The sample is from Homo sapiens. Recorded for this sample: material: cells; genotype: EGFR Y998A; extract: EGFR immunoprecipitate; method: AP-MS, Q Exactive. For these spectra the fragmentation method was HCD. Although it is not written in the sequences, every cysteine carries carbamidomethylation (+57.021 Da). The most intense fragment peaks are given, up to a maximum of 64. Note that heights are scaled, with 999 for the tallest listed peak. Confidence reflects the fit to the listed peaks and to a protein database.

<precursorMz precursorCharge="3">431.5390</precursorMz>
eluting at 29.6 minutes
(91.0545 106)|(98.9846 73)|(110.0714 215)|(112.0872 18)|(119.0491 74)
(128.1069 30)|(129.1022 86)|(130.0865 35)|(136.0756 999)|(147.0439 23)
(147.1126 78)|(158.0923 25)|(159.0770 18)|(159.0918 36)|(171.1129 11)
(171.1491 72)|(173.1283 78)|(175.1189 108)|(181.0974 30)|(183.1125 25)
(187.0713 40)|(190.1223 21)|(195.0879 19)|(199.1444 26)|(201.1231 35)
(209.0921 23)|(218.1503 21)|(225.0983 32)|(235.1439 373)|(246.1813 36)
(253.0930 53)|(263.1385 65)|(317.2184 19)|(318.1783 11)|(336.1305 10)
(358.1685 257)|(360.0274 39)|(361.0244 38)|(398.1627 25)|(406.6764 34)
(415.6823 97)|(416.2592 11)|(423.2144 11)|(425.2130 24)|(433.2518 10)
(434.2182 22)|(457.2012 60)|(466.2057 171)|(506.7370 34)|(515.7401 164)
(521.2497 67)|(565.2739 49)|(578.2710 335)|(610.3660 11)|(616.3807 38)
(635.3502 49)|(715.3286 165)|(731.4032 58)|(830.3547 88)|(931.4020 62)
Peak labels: 175.1189 -> y1; 434.2182 -> y3; 521.2497 -> y4; 830.3547 -> y7; 415.6823 -> y7 2+; 931.4020 -> y8; 466.2057 -> y8 2+; 515.7401 -> y9 2+; 565.2739 -> y10 2+; 263.1385 -> b2; 158.0923 -> y1-NH3; 406.6764 -> y7-H2O 2+; 457.2012 -> y8-H2O 2+; 506.7370 -> y9-H2O 2+; 235.1439 -> a2; 171.1491 -> int(VV-CO); 173.1283 -> int(VT-CO); 183.1125 -> int(VT-H2O); 195.0879 -> int(HG); 199.1444 -> int(VV); 201.1231 -> int(VT); 225.0983 -> int(DH-CO); 253.0930 -> int(DH); 110.0714 -> imm. H; 112.0872 -> imm. R-NH3; 136.0756 -> imm. Y
Top candidate: YVVTDHGSCVR
ID confidence: near certain, 99%
Not ruled out: none
Modifications: only the fixed ones | Mass error: -2.1 ppm | Explained intensity: 62% | Backbone bonds with an ion: 7 of 10 | Source protein: Epidermal growth factor receptor (EGFR, P00533) | Protein positions: 299-309 | Protein's organism: Homo sapiens | Measured neutral mass: 1291.595 Da | Residues the ladder does not order: D5-G7, C9-V10